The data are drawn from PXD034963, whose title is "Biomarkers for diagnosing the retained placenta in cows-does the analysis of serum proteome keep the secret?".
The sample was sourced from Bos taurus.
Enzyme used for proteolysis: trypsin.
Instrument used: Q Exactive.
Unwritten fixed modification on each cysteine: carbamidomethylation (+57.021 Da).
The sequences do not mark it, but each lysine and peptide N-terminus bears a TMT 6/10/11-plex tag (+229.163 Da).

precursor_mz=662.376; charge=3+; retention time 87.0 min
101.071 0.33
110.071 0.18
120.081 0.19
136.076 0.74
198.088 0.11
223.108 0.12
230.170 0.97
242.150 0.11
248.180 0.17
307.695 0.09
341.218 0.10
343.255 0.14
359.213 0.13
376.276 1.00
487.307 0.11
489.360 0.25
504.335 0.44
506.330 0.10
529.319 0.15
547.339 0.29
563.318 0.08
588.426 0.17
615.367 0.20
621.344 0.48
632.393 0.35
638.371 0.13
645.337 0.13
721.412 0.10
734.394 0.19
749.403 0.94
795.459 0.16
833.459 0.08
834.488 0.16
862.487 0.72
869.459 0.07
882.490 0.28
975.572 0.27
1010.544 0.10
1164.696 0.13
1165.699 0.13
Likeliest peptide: LYDQLLQSYQQK
Certainty: confident
Formula: C85[13C]8H147N19[15N]2O26 | Explained intensity: 71% | Bond coverage: 10 of 11 | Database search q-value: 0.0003 | Protein: Clusterin (CLU, P17697) | Location: 332-343 | Order not fixed by the main ion series: Y2-D3
Marked peaks: 376.276 [y(1)], 504.335 [y(2)], 632.393 [y(3)], 795.459 [y(4)], 882.490 [y(5)], 1010.544 [y(6)], 343.255 [b(1)], 621.344 [b(3)], 749.403 [b(4)], 862.487 [b(5)], 975.572 [b(6)], 487.307 [y(2)-NH3], 615.367 [y(3)-NH3], 721.412 [a(4)], 834.488 [a(5)], 242.150 [int. QL], 101.071 [imm. Q], 136.076 [imm. Y], 230.170 [tag ion]